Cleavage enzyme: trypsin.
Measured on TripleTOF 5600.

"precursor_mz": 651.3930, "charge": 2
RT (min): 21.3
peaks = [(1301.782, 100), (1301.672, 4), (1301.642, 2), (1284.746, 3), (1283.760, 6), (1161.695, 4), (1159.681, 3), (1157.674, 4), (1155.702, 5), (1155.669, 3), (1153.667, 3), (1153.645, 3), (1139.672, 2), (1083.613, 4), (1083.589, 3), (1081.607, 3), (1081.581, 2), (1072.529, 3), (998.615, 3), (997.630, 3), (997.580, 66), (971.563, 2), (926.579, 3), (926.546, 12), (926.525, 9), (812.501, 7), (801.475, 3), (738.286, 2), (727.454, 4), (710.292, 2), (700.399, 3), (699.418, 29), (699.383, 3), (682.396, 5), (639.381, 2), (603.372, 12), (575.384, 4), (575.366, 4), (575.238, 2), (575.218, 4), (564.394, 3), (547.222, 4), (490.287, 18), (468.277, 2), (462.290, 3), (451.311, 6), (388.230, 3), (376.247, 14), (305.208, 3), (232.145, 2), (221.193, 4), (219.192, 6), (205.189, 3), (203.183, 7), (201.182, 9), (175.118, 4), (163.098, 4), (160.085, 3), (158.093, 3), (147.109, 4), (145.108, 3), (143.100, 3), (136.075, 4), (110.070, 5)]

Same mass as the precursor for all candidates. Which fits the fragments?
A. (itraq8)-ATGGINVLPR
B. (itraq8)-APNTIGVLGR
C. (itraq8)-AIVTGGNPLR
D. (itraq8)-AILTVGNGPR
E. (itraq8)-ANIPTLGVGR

E
The b and y ion matches total 3 for A, 5 for B, 3 for C, 3 for D and 10 for E.

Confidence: 99%
Interpreted peaks:
y1-NH3 158.093
y1 175.118
y2 232.145
b1 376.247
y4 388.230
a2 462.290
internal PTLGV 468.277
b2 490.287
a3 575.384
b3 603.372
y7-NH3 682.396
y7 699.418
b5 801.475
y8 812.501
y9 926.546
precursor 1301.782